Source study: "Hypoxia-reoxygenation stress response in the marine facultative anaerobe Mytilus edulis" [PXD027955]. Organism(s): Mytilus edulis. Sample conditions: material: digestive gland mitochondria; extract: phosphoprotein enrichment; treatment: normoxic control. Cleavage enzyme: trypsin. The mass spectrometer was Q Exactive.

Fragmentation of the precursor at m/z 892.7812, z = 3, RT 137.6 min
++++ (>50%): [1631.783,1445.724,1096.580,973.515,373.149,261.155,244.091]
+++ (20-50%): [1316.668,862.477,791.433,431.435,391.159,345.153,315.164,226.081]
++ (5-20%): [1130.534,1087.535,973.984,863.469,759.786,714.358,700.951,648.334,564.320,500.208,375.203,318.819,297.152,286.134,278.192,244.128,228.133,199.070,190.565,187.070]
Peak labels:
- 187.070: EG internal
- 226.081: b2-H2O
- 228.133: LN internal
- 244.091: b2
- 244.128: y2-NH3
- 261.155: y2
- 297.152: INS-H2O internal
- 315.164: INS internal
- 373.149: b3-H2O
- 375.203: NFL internal
- 391.159: b3
- 564.320: y5
- 714.358: y13-H2O(2+)
- 791.433: y7
- 862.477: y8
- 1096.580: y10
- 1316.668: y12
- 1445.724: y13
- 1631.783: y14
Peptide call: ENFLNINSLWEGYPHANLGFVNK
Match confidence: good
Elemental formula: C124H178N32O35
Error: +3.2 ppm
Matched intensity: 69%
Cleavages seen: 10 of 22
Protein: Translocating chain-associated membrane protein (MEDL_31102, A0A8S3SD12)
Stretches of unproven order: E1-N2, L4-L9, G12-Y13, P14-H15, N17-L18, G19-V21, N22-K23